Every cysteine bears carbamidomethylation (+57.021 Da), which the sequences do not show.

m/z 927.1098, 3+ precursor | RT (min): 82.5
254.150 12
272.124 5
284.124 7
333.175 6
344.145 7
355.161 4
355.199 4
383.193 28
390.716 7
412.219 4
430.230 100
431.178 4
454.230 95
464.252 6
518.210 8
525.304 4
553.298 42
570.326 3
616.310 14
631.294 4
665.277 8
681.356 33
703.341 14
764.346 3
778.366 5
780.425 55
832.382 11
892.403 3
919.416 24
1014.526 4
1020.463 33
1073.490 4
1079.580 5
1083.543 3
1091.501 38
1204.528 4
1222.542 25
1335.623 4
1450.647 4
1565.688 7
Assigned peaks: 333.175 y_3, 430.230 y_4, 616.310 y_5, 703.341 y_6, 832.382 y_7, 919.416 y_8, 1020.463 y_9, 1091.501 y_10, 1222.542 y_11, 1335.623 y_12, 1450.647 y_13, 1565.688 y_14, 254.150 b_3, 383.193 b_4, 454.230 b_5, 553.298 b_6, 681.356 b_7, 780.425 b_8, 1014.526 b_10, 412.219 y_4-H2O, 1073.490 y_10-H2O, 1204.528 y_11-H2O, 1083.543 b_11-H2O, 355.199 a_4, 525.304 a_6, 272.124 int AEA, 284.124 int PGE, 344.145 int LDD, 431.178 int SLDD
Shortlist:
- [Delta:H(2)C(2)]-VGAEAVQVFSSLDDLMATSESWPGEK [high, 90%]
Mods: an acetaldehyde adduct on the N-terminus
Matched intensity: 91%
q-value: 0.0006
Source protein: Probable 2-phosphosulfolactate phosphatase (comB, P73849)
Protein's organism: Synechocystis sp.
Neutral mass: 2778.308 Da

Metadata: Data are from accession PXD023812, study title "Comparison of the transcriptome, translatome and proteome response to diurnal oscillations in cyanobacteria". The sample comes from Synechocystis sp. PCC 6803 substr. GT-I. The sample: strain: PCC 6803 substrain GT-I; material: cells; medium: BG-11; setting: turbidostat photobioreactor, artificial day-night light regime, 7% CO2. Protease for the digest: trypsin. Instrument: Q Exactive HF, HCD.